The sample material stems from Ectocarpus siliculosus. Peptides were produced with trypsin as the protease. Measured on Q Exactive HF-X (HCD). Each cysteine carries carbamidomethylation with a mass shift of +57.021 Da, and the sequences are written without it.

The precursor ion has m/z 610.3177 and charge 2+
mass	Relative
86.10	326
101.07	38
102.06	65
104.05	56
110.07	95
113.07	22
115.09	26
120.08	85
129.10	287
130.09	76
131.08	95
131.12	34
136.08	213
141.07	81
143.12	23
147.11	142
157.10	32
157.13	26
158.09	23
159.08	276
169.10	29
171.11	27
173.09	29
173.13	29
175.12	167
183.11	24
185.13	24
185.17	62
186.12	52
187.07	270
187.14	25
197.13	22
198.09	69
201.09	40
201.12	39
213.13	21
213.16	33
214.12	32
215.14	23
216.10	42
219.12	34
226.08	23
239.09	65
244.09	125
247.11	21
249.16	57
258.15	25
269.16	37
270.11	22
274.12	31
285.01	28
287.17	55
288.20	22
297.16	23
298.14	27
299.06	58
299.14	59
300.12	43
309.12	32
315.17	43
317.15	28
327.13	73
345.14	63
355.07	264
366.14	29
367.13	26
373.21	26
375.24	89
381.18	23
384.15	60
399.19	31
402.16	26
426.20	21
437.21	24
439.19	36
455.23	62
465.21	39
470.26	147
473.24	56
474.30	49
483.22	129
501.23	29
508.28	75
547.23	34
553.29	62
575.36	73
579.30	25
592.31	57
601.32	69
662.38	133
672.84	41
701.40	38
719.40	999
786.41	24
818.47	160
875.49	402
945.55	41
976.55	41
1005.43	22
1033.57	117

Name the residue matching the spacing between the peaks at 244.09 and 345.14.
Here the gap is 101.05, a match for threonine (T) with its residue mass of 101.05.

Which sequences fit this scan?
GEGTGVGSTVSLR
Probability correct: 99%

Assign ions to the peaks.
86.10: imm. L/I; 102.06: imm. E; 129.10: internal GV-CO; 157.10: internal GV; 158.09: y1-NH3; 159.08: a2; 173.13: internal TV-CO; 175.12: y1; 183.11: internal TV-H2O; 187.07: b2; 201.12: internal TV; 214.12: internal GVG; 216.10: a3; 226.08: b3-H2O; 244.09: b3; 258.15: internal TGV; 288.20: y2; 315.17: internal GTGV; 317.15: a4; 327.13: b4-H2O; 345.14: b4; 375.24: y3; 384.15: b5-H2O; 402.16: b5; 473.24: a6; 474.30: y4; 483.22: b6-H2O; 501.23: b6; 508.28: y11-H2O++; 575.36: y5; 601.32: p-H2O++; 662.38: y6; 701.40: y7-H2O; 719.40: y7; 818.47: y8; 875.49: y9; 976.55: y10; 1033.57: y11

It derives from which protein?
Uncharacterized protein (Esi_0008_0242, D7G778), residues 279 to 291.

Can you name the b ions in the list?
b2, b3, b4, b5 and b6.